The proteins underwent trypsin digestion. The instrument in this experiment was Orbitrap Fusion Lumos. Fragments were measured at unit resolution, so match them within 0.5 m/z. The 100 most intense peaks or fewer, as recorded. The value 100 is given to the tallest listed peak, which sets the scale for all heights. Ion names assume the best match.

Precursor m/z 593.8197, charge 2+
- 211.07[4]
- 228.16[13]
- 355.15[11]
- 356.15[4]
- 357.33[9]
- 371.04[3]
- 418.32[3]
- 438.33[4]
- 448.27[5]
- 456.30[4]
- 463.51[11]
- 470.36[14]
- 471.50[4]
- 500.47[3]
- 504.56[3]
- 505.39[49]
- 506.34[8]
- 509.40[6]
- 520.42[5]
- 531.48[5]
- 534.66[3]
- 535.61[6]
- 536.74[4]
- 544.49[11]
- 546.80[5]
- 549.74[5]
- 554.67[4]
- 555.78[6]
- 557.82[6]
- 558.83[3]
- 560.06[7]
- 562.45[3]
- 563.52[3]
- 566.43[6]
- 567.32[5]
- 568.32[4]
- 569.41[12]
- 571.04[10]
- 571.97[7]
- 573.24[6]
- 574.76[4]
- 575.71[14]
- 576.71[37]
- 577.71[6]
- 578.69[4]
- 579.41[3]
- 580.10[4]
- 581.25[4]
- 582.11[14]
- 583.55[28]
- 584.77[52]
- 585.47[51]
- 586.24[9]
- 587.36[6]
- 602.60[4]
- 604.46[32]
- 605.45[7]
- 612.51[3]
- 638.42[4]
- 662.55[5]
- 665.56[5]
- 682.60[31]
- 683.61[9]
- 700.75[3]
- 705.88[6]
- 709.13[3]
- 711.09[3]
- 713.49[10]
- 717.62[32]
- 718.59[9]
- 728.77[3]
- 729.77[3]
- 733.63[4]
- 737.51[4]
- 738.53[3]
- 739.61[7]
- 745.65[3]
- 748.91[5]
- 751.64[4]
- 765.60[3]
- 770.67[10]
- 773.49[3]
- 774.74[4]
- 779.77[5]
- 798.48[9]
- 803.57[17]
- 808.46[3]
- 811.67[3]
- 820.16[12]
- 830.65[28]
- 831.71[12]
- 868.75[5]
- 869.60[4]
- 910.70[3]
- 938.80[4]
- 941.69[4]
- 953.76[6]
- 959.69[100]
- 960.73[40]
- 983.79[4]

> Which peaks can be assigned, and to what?
228.16 = b2+ | 357.33 = b3+ | 448.27 = y4+ | 470.36 = b4+ | 471.50 = b4+ isotope | 505.39 = y5+ | 506.34 = y5+ isotope | 544.49 = y10++ | 583.55 = b5+ | 584.77 = precursor-H2O++ | 604.46 = y6+ | 605.45 = y6+ isotope | 665.56 = b6-NH3+ | 682.60 = b6+ | 683.61 = b6+ isotope | 717.62 = y7+ | 718.59 = y7+ isotope | 739.61 = b7+ | 830.65 = y8+ | 831.71 = y8+ isotope | 941.69 = y9-H2O+ | 959.69 = y9+ | 960.73 = y9+ isotope

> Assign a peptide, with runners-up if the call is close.
VQELLVGEDGK, 99%